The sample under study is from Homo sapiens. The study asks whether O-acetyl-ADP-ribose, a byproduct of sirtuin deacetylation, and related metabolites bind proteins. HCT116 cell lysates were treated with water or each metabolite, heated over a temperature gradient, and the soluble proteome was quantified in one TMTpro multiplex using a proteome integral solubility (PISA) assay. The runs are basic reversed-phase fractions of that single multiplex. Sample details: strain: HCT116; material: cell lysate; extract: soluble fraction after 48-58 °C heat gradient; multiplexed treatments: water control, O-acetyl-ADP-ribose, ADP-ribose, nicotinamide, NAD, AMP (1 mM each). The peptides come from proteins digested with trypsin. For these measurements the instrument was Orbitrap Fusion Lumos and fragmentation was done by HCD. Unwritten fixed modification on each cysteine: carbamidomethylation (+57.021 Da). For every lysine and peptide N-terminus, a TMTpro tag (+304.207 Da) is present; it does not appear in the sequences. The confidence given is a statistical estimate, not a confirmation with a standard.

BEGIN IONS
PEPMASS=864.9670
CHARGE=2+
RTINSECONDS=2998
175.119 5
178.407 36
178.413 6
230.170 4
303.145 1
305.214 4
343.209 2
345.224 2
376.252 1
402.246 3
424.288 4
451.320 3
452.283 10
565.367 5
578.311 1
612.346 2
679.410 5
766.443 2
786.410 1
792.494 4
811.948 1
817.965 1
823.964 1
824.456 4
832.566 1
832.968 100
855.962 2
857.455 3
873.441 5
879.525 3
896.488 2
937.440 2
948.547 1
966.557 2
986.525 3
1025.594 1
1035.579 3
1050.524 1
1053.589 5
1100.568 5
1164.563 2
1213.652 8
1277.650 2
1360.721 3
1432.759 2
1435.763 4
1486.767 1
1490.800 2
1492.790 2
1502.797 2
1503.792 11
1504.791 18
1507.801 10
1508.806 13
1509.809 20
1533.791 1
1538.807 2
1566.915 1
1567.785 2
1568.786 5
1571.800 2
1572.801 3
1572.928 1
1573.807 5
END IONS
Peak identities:
- y_1, 175.119
- y_3, 345.224
- y_9, 937.440
- y_10, 1050.524
- y_11, 1164.563
- y_12, 1277.650
- b_1, 452.283
- b_2, 565.367
- b_3, 679.410
- b_4, 792.494
- b_5, 879.525
- b_6, 966.557
- b_7, 1053.589
- y_6-CH4SO, 612.346
- y_8-CH4SO, 786.410
- y_9-CH4SO, 873.441
- y_10-CH4SO, 986.525
- y_11-CH4SO, 1100.568
- y_12-CH4SO, 1213.652
- b_6-H2O, 948.547
- b_7-H2O, 1035.579
- a_1, 424.288
- a_7, 1025.594
- parent-CH4SO++, 832.968
- parent-H2O++, 855.962
- tag ion, 305.214
Hits:
* FLNLSSSPSM[Oxidation]AVR, probability 99%
Modified residues: oxidation on M10; Chemical formula: C69[13C]7H126N18[15N]2O23S; Theoretical neutral mass: 1727.9201 Da; Precursor error: -0.4 ppm; Bond coverage: 9 of 12; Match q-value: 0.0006; Protein: MMS19 nucleotide excision repair protein homolog (MMS19, Q96T76); Protein positions: 959-971; Residues whose order the peaks leave open: P8-M10, A11-V12